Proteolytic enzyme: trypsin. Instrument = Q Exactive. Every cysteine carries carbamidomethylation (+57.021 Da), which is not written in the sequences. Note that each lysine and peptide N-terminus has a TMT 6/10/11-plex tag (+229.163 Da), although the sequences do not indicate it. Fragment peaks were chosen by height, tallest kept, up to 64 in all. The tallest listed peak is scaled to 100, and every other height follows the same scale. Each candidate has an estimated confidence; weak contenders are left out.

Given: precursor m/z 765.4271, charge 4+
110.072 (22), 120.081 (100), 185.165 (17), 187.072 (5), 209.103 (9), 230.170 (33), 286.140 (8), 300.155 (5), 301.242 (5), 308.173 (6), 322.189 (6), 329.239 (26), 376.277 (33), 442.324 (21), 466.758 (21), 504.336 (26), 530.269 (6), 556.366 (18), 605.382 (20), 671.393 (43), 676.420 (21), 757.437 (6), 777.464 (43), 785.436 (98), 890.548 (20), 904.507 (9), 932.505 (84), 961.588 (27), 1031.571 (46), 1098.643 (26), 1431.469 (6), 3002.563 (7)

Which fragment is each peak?
376.277 -> y1 | 504.336 -> y2 | 605.382 -> y3 | 676.420 -> y4 | 777.464 -> y5 | 890.548 -> y6 | 961.588 -> y7 | 1098.643 -> y8 | 329.239 -> b1 | 442.324 -> b2 | 556.366 -> b3 | 671.393 -> b4 | 785.436 -> b5 | 932.505 -> b6 | 1031.571 -> b7 | 301.242 -> a1 | 757.437 -> a5 | 904.507 -> a6 | 187.072 -> internal-EG | 209.103 -> internal-HA | 286.140 -> internal-VEG | 300.155 -> internal-EGL | 308.173 -> internal-VHA | 322.189 -> internal-HAI | 110.072 -> imm H | 120.081 -> imm F | 230.170 -> whole tag

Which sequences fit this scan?
VINDNFVIVEGLMSTVHAITATQK
P(correct): 99%
Runners-up: none

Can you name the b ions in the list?
b1, b2, b3, b4, b5, b6 and b7.